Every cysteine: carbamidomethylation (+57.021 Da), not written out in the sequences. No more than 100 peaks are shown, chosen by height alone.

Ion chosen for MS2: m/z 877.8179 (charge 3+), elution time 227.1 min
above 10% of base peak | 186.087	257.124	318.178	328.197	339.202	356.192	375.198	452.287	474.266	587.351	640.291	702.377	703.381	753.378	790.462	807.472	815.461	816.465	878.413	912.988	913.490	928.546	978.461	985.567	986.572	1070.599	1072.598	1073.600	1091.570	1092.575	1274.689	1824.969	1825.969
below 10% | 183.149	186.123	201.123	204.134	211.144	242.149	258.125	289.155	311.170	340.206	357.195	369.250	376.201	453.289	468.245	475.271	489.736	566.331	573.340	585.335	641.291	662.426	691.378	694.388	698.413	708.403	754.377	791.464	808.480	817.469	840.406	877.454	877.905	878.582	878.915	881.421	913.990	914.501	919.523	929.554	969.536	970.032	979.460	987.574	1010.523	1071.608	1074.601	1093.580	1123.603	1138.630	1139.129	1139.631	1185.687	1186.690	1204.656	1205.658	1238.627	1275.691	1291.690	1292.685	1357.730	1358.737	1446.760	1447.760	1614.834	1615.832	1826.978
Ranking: not identified
Measured neutral mass: 2630.432 Da

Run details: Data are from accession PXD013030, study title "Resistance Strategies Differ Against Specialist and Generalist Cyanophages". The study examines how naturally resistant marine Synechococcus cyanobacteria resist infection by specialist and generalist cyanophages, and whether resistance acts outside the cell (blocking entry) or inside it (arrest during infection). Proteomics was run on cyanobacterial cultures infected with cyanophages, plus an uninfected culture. Experimental condition: organism: Synechococcus; treatment: cyanophage infection. Protease for the digest: trypsin. For these measurements the instrument was Q Exactive and fragmentation was done by HCD.